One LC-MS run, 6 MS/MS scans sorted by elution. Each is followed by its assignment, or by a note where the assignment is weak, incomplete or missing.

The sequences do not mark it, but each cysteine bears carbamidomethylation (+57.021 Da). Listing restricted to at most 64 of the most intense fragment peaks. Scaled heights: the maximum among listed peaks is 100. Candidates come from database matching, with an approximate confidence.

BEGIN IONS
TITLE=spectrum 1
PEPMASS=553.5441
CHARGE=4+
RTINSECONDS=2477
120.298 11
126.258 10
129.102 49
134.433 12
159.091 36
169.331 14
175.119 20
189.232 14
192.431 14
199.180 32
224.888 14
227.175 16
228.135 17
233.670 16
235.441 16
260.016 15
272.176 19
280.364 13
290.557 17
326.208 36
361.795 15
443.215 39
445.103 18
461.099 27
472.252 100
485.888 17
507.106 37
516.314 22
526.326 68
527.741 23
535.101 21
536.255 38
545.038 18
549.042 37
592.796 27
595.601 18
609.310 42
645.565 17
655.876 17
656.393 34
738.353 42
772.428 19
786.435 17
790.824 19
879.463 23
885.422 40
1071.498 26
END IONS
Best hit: QVVKEGATTLLWFEHPAER
Assignment confidence: probable, 90%
Modifications: none
Explained peaks: 159.091 [Imm-W], 175.119 [y1+], 199.180 [internal-LL-CO], 227.175 [internal-LL], 228.135 [b2+], 443.215 [y7++], 472.252 [y4+], 527.741 [y8-NH3++], 536.255 [y8++], 549.042 [prec-H2O++++], 592.796 [y9++], 609.310 [y5+], 738.353 [y6+], 885.422 [y7+], 1071.498 [y8+]

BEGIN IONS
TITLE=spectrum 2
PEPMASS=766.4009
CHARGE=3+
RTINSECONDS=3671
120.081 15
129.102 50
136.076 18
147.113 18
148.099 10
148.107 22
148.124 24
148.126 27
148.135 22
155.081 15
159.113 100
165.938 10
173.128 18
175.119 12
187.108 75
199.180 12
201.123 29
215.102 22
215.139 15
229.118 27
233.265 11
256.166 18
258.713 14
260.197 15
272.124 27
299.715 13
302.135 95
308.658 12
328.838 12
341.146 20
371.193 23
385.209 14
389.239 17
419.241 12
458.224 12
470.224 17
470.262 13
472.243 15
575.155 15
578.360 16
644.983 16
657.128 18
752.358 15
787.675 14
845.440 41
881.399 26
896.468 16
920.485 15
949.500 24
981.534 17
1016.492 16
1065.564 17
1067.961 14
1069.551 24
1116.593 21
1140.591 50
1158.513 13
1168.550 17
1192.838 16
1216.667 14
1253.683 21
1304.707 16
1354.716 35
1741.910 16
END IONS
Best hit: SVDVGVVESATLADDLTHVEIK
Assignment confidence: probable, 90%
Modifications: none
Explained peaks: 129.102 [y1-H2O+], 147.113 [y1+], 159.113 [a2+], 187.108 [b2+], 256.166 [internal-VGV], 260.197 [y2+], 272.124 [internal-DVG], 302.135 [b3+], 371.193 [internal-VDVG], 385.209 [internal-GVVE], 389.239 [y3+], 458.224 [b5+], 920.485 [y17++], 1069.551 [y9+], 1140.591 [y10+], 1253.683 [y11+], 1354.716 [y12+]

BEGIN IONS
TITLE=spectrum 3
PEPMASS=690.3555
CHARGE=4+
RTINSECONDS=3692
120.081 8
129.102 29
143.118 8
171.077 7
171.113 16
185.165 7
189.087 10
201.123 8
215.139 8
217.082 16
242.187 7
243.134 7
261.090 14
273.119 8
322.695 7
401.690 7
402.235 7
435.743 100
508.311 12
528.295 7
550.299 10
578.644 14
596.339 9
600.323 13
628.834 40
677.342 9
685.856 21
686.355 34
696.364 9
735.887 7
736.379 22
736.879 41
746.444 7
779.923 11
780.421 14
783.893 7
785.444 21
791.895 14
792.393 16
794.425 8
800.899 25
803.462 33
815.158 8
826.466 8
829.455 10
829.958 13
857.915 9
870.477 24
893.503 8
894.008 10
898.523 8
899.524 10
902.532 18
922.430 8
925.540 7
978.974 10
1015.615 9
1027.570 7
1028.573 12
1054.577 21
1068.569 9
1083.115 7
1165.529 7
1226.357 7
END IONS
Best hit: TDLDKLVIEMETNGTIDPEEAIRR
Assignment confidence: probable, 90%
Modifications: none
Explained peaks: 189.087 [a2+], 215.139 [internal-TI], 217.082 [b2+], 242.187 [internal-KL], 243.134 [internal-IE], 261.090 [internal-EM], 273.119 [internal-TNG], 322.695 [y5++], 435.743 [y7++], 600.323 [y10++], 628.834 [y11++], 677.342 [y12-NH3++], 685.856 [y12++], 686.355 [y12++ 13C], 696.364 [internal-PEEAIR], 736.379 [y13++], 785.444 [b7+], 791.895 [y14-H2O++], 792.393 [y14-NH3++], 800.899 [y14++], 857.915 [y15-NH3++], 870.477 [y7+], 898.523 [b8+], 922.430 [y16-NH3++], 978.974 [y17-NH3++], 1027.570 [b9+]

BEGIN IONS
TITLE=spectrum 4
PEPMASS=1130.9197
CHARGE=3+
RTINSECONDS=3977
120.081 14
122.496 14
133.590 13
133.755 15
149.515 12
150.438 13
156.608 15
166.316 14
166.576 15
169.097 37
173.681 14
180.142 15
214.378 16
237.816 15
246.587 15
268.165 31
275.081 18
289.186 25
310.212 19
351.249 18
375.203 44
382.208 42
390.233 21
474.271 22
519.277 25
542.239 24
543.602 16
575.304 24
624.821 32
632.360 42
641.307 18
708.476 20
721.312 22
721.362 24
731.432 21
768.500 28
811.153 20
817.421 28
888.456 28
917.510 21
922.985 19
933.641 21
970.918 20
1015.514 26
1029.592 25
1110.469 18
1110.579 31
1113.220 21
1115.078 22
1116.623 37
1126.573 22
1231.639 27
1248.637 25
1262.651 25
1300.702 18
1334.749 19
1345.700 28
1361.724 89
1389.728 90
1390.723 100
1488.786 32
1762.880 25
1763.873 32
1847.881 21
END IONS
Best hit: VFQVAKENNFALPAVNCVGTDSINAVLETAAK
Assignment confidence: probable, 90%
Modifications: only the fixed ones
Explained peaks: 120.081 [Imm-F], 268.165 [internal-PAV], 289.186 [y3+], 375.203 [b3+], 382.208 [internal-PAVN], 390.233 [y4+], 474.271 [b4+], 519.277 [y5+], 542.239 [internal-PAVNC], 624.821 [b11++], 632.360 [y6+], 641.307 [internal-PAVNCV], 731.432 [y7+], 1015.514 [y20++], 1029.592 [y10+], 1116.623 [y11+], 1231.639 [y12+], 1248.637 [b11+], 1361.724 [b12+], 1389.728 [y14+], 1390.723 [y14+ 13C], 1488.786 [y15+], 1762.880 [y17+], 1763.873 [y17+ 13C]

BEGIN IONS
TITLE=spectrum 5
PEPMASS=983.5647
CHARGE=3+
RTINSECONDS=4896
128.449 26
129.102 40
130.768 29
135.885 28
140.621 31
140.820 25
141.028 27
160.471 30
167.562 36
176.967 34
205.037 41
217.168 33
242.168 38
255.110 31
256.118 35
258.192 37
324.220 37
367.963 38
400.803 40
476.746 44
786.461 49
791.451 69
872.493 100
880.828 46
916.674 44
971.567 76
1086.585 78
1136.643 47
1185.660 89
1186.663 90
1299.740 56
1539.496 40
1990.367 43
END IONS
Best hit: KVPGISAATILGDGSVALIVDVSALQAINR
Assignment confidence: uncertain, 60%
Also possible: none of these - uncertain, 40%
Explained peaks: 872.493 [y8+], 971.567 [y9+], 1086.585 [y10+], 1185.660 [y11+], 1186.663 [y11+ 13C]

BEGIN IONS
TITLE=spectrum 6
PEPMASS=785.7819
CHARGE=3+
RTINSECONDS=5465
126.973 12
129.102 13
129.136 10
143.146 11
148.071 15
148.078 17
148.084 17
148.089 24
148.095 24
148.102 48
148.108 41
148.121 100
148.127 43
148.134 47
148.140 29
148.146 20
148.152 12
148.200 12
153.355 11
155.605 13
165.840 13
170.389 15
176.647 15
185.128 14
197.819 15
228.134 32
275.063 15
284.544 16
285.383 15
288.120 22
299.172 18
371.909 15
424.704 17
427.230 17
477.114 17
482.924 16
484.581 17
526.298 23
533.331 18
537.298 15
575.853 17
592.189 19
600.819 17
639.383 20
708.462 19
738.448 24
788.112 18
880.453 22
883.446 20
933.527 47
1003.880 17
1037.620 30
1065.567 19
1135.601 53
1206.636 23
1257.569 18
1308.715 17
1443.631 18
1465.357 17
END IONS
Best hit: LANQVIVALNIAAMSEALTLATK
Assignment confidence: probable, 90%
Modifications: none
Explained peaks: 129.102 [y1-H2O+], 185.128 [b2+], 299.172 [b3+], 427.230 [b4+], 526.298 [b5+], 533.331 [y5+], 639.383 [b6+], 738.448 [b7+], 933.527 [y9+], 1135.601 [y11+], 1206.636 [y12+]

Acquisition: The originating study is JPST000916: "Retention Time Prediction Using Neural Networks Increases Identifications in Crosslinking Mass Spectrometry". The origin of the sample is Escherichia coli. The study develops a neural network (xiRT) to predict chromatographic retention times of crosslinked peptides and uses them to rescore crosslink identifications. Data come from a DSS-crosslinked E. coli lysate separated by SEC, SCX, hSAX and reversed-phase chromatography, and from a crosslinked Fanconi anaemia monoubiquitin ligase complex separated by SCX and reversed phase. The peptides come from proteins digested with trypsin. Instrument = Q Exactive.